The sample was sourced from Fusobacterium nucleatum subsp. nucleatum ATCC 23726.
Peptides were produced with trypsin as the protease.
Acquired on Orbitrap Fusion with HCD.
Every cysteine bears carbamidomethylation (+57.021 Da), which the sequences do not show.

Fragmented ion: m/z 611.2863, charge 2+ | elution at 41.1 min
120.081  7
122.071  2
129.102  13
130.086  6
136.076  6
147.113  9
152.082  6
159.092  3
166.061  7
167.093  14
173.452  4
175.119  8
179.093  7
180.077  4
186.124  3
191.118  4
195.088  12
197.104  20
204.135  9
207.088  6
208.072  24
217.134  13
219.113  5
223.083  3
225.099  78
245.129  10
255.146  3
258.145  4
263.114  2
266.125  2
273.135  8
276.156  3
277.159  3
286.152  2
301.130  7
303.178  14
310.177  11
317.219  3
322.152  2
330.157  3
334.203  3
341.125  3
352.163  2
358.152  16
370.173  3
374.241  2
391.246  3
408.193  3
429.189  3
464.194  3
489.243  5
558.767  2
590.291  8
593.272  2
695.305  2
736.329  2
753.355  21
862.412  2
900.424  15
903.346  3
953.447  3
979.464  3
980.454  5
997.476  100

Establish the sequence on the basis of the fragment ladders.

The precursor appears at m/z 611.2863 with charge 2+; its neutral mass is 1220.558 Da.

y fragments, read from the C-terminus, starting with one water and one proton (19.018):
y1 175.119: +156.101 = R
y2 303.178: +128.059 = Q
y ion 489.243: +186.065 = a gap (could be W, or A + D, or E + G, in either order)
y ion 590.291: +101.048 = T
y ion 753.355: +163.064 = Y
y ion 900.424: +147.069 = F
y ion 997.476: +97.052 = P
Whole peptide (MH+) minus the last y ion: 224.09 = a gap (could be H + S, in either order)

Reading from the N-terminal end, the b series starts at a proton (1.007):
b2 225.099: +224.092 = a gap (could be H + S, in either order)
b3 322.152: +97.053 = P

These singly charged ions give only part of the sequence: [gap 224.092]PFYT[gap 186.065]QR.

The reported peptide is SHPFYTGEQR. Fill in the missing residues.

- SH: calculated 224.091, observed 224.092
- GE: calculated 186.064, observed 186.065
Peptide mass: 1220.557 Da (calculated).

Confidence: 0.99
Peak labels:
m/z 997.476: y8
m/z 225.099: b2
m/z 753.355: y6
m/z 197.104: a2
m/z 900.424: y7
m/z 303.178: y2
m/z 217.134: int PF-CO
m/z 245.129: int PF
m/z 175.119: y1
m/z 590.291: y5
m/z 120.081: immonium F
m/z 207.088: b2-H2O
m/z 136.076: immonium Y
m/z 980.454: y8-NH3
m/z 489.243: y4
m/z 408.193: int PFY
m/z 979.464: y8-H2O
m/z 286.152: y2-NH3
m/z 322.152: b3
m/z 695.305: int PFYTGE
m/z 558.767: y9-H2O 2+
m/z 736.329: y6-NH3